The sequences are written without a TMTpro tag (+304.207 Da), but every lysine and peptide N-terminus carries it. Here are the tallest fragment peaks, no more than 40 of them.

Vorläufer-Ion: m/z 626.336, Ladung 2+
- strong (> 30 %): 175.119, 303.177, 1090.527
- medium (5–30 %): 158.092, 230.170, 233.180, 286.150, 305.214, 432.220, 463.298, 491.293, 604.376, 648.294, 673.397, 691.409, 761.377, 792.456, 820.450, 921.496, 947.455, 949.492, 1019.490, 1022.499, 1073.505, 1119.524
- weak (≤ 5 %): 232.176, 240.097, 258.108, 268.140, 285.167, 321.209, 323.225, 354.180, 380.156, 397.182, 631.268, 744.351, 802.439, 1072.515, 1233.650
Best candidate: WLSEEQR
Conf.: 99%
Molecular formula: C49[13C]7H87N13[15N]2O17 | Species: Mus musculus | Measured neutral mass: 1250.657 Da
Peak identities: 158.092 y1-NH3+; 175.119 y1+; 240.097 int. EQ-H2O; 258.108 int. EQ; 285.167 y2-H2O+; 286.150 y2-NH3+; 303.177 y2+; 305.214 whole tag; 432.220 y3+; 463.298 a1+; 491.293 b1+; 604.376 b2+; 631.268 y5-NH3+; 648.294 y5+; 673.397 b3-H2O+; 691.409 b3+; 744.351 y6-NH3+; 761.377 y6+; 792.456 a4+; 802.439 b4-H2O+; 820.450 b4+; 921.496 a5+; 949.492 b5+

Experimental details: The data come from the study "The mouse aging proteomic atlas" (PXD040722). The sample under study is from Mus musculus. Proteolytic enzyme: trypsin. The instrument used was Orbitrap Fusion Lumos.